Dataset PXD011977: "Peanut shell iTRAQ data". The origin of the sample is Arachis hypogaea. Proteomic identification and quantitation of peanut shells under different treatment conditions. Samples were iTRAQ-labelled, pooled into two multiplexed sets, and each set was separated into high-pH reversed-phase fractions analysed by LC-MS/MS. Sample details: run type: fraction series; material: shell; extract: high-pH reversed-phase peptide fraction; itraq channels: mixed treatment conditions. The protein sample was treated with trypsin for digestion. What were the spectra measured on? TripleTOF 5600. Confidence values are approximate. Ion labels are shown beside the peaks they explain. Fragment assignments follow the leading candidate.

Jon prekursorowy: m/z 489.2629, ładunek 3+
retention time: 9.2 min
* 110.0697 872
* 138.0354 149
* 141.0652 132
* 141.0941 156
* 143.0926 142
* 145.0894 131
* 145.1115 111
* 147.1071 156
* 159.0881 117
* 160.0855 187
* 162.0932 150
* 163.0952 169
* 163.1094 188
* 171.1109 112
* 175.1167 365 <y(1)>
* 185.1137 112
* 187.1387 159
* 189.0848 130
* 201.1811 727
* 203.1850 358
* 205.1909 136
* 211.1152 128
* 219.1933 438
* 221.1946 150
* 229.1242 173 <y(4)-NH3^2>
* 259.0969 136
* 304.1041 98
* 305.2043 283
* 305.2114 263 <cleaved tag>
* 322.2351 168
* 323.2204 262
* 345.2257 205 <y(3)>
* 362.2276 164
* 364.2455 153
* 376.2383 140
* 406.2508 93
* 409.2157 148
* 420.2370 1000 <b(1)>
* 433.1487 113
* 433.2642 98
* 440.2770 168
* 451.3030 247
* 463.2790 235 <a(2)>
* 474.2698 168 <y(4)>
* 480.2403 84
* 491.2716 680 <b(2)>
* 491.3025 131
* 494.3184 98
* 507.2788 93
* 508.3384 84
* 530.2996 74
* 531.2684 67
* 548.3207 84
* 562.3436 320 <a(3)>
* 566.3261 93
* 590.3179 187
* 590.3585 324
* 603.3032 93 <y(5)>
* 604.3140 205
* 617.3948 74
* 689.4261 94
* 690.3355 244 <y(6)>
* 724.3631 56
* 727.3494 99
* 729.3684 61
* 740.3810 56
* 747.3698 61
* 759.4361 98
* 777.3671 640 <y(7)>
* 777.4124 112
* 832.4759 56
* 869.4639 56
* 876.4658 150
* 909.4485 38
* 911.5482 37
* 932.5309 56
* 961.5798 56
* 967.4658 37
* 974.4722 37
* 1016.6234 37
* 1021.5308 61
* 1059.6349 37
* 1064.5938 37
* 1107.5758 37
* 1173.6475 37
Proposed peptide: (itraq8)-DAVVSSEEVAR
Confidence: 99%
Modifications: an iTRAQ 8-plex tag on the N-terminus
Calculated mass: 1464.7727 Da
Bonds covered: 8 of 10
Residues the ladder does not order: V9-A10